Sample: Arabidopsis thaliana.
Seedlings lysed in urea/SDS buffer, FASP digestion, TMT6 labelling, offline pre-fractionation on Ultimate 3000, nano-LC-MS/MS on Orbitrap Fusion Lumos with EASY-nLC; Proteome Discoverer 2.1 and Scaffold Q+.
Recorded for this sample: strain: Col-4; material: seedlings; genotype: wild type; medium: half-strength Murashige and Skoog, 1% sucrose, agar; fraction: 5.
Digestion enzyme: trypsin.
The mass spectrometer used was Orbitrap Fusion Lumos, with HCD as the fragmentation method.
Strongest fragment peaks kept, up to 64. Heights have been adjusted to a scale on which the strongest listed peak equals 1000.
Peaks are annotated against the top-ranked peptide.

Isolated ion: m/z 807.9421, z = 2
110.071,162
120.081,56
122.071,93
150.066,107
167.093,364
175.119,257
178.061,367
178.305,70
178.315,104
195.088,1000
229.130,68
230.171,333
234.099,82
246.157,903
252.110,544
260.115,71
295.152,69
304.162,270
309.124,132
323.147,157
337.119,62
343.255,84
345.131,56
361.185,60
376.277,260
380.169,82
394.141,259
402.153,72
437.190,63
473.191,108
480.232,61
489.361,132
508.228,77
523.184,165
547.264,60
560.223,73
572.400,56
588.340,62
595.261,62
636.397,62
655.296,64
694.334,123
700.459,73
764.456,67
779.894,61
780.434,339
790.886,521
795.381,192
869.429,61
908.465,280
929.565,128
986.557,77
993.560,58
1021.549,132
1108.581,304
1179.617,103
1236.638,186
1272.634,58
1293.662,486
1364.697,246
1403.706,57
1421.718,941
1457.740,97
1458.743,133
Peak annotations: 175.119 y1 | 230.171 cleaved tag | 304.162 y2 | 343.255 b1 | 588.340 b3 | 986.557 b7 | 1272.634 y11
Potential peptides: {"[TMT6plex]-IMNVLGEPIDER": "90%"}
Elemental formula: C67[13C]4H120N17[15N]O22S | Calculated mass: 1613.8650 Da | Precursor error: +2.9 ppm | Bonds covered: 5 of 11 | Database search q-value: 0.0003 | Observed mass: 1613.870 Da | Stretches of unproven order: M2-N3, V4-E7, P8-D10